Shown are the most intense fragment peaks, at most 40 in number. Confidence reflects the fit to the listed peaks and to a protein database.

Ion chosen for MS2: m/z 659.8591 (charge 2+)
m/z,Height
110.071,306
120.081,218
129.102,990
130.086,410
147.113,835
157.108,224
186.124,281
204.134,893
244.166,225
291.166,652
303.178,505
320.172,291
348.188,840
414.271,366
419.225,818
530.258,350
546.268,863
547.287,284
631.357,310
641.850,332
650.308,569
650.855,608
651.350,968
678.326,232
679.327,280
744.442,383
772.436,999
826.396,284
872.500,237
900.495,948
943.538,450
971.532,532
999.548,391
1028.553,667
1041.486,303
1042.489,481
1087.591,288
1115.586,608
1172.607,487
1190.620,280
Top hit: RYPEIIQAGSGK (99%)
Mods: none
Chemical formula: C58H95N17O18
Precursor mass error: -0.3 ppm
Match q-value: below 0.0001
Protein: Ribonucleotide reductase of class III (Anaerobic), large subunit (nrdD, A0AA86AIQ1)
Position in protein: 583-594
Organism: Sulfurospirillum multivorans
Order taken from the database: R1-Y2, P3-E4
Identified fragments: y1-H2O = 129.102, y1-NH3 = 130.086, y1 = 147.113, y2-H2O = 186.124, y2 = 204.134, y3 = 291.166, b2 = 320.172, y4 = 348.188, y5 = 419.225, y6-NH3 = 530.258, b4 = 546.268, y6 = 547.287, p-H2O++ = 650.855, p-NH3++ = 651.350, a6 = 744.442, b6 = 772.436, a7 = 872.500, b7 = 900.495, a8 = 943.538, b8 = 971.532, y10 = 999.548, b9 = 1028.553, a10 = 1087.591, b10 = 1115.586, b11 = 1172.607

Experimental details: Organisms in this study: Sulfurospirillum multivorans and Sulfurospirillum cavolei NBRC 109482. Experimental condition: material: cells; extract: crude extract, short SDS gel cleanup. Proteolytic enzyme: trypsin. The spectra come from Orbitrap Fusion, and fragmentation was by HCD.